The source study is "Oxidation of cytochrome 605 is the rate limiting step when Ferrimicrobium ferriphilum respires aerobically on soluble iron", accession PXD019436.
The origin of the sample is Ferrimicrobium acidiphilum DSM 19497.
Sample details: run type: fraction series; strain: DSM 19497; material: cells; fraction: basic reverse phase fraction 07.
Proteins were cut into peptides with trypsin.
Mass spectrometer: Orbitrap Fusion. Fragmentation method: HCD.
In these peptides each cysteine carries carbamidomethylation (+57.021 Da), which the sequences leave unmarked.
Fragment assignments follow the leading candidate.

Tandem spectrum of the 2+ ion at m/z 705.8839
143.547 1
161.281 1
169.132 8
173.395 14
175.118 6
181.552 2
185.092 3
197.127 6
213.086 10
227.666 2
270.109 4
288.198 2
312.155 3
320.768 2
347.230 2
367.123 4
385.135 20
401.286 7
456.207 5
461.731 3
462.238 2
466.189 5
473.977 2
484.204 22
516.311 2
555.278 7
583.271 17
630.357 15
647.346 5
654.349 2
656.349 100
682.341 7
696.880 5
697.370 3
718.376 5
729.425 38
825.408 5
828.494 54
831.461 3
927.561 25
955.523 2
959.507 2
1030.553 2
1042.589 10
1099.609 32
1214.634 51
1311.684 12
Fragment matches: 175.118 [y1+ +R], 401.286 [y3+ +LI], 516.311 [y4+ +D], 630.357 [y5+ +N], 729.425 [y6+ +V], 828.494 [y7+ +V], 927.561 [y8+ +V], 1042.589 [y9+ +D], 1099.609 [y10+ +G], 1214.634 [y11+ +D], 1311.684 [y12+ +P], 656.349 [y12++], 197.127 [b2+ +VP], 312.155 [b3+ +D], 484.204 [b5+ +GD], 583.271 [b6+ +V], 682.341 [b7+ +V], 647.346 [y12-H2O++], 466.189 [b5-H2O+], 169.132 [a2+], 456.207 [a5+], 555.278 [a6+], 654.349 [a7+], 696.880 [p-H2O++], 697.370 [p-NH3++], 185.092 [int. PD-CO], 213.086 [int. PD], 270.109 [int. PDG], 385.135 [int. PDGD]
Proposed peptide: VPDGDVVVNDLIR (secure)
Molecular formula: C61H103N17O21
Cleavages seen: 11 of 12
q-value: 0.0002
Organism: Ferrimicrobium acidiphilum
Precursor neutral mass: 1409.753 Da
Order taken from the database: none
Probably co-isolated: AGGPVKGEEPYAQLIDDVTR/3 at m/z 705.70, with 718.376 [y6+], 825.408 [b9+], 831.461 [y7+], 1030.553 [y9+]